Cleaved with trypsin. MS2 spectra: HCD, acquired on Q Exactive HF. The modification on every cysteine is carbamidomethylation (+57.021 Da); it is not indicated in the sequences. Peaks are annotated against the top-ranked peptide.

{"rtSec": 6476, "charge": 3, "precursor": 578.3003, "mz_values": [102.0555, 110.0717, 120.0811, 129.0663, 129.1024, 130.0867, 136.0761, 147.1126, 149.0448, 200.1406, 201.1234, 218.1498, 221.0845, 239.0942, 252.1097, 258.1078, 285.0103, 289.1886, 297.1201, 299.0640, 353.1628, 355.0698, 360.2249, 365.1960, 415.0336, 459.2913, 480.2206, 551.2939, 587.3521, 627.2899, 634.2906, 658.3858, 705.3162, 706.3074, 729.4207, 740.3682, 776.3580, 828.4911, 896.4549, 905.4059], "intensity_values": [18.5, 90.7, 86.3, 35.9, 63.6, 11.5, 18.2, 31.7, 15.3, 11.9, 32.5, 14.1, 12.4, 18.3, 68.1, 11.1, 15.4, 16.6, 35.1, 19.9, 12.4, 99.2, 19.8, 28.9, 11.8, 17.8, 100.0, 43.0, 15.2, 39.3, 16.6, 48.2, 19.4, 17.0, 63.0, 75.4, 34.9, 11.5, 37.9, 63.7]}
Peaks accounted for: 102.0555 = E immonium, 120.0811 = b2-H2O 2+, 129.1024 = y1-H2O, 130.0867 = y1-NH3, 147.1126 = y1, 200.1406 = y2-H2O, 201.1234 = y2-NH3, 218.1498 = y2, 289.1886 = y3, 353.1628 = b6 2+, 360.2249 = y4, 459.2913 = y5, 587.3521 = y6, 634.2906 = b5, 658.3858 = y7, 705.3162 = b6, 729.4207 = y8, 776.3580 = b7, 828.4911 = y9, 905.4059 = b8
Peptide call: KQDDFAAEVAAQVAAAK
Confidence in the match: 99%
Calculated mass: 1731.8792 Da
Matched intensity: 43%
Bond coverage: 12 of 16
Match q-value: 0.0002
Observed mass: 1731.879 Da
Stretches of unproven order: K1-F5